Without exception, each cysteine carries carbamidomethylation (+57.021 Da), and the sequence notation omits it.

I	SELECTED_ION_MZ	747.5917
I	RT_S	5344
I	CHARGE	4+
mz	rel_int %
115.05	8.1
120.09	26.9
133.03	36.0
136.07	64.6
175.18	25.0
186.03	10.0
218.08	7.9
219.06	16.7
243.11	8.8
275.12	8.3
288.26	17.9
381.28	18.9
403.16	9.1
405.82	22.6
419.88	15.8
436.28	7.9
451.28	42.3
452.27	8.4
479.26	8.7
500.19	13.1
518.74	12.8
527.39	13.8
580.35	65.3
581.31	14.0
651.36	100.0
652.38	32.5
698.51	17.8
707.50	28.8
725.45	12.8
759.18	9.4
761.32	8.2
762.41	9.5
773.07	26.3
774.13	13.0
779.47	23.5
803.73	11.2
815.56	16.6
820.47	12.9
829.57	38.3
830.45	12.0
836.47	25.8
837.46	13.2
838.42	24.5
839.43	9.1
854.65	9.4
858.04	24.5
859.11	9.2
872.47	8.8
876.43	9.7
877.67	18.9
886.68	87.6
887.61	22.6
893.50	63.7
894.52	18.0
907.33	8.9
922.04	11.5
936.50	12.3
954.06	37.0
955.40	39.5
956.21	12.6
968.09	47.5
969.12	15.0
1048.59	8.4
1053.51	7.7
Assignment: AM(+15.99)GHSPAGLFGFSHMLGGYCGGQAEYLR - 99%
PTMs: oxidation on M2
Molecular formula: C131H191N37O38S3
Precursor error: +2.1 ppm
Backbone bonds with an ion: 18 of 27
Source protein: Glutathione-dependent formaldehyde dehydrogenase (HKX05_19815, A0A7Y7QYK4)
Observed mass: 2986.338 Da
Residues whose order the peaks leave open: A1-M2, G3-S5, P6-G8, F10-H14
Annotated peaks:
120.09: immonium F
136.07: immonium Y
175.18: y1
219.06: b2
288.26: y2
419.88: b9^2
451.28: y3
452.27: y3 isotope
500.19: b5
527.39: y9^2
580.35: y4
581.31: y4 isotope
651.36: y5
652.38: y5 isotope
698.51: b14-H2O^2
707.50: b14^2
725.45: b8
762.41: y6-NH3
773.07: b15^2
779.47: y6
820.47: b16-H2O^2 or b9-H2O
829.57: b16^2
836.47: y7
837.46: y7 isotope
838.42: b9
839.43: b9 isotope
858.04: b17^2
876.43: y8-NH3
877.67: b18-H2O^2
886.68: b18^2
893.50: y8
894.52: y8 isotope
968.09: b19^2
1053.51: y9

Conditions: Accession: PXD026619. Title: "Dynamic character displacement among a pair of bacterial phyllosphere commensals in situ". Species listed for the study: Rhizobium sp. Leaf68 and Sphingomonas sp. Leaf257. Two leaf commensal bacteria, Sphingomonas Leaf257 and Rhizobium Leaf68, were recovered from Arabidopsis phyllosphere after mono- or co-colonization and their proteomes compared. Growth on agar served as a reference to in planta conditions. The aim was to test whether co-occurrence shifts proteome allocation. Protein cleavage by trypsin. MS instrument: Orbitrap Fusion | fragmentation: HCD. MS2 resolution: low (0.5 m/z tolerance).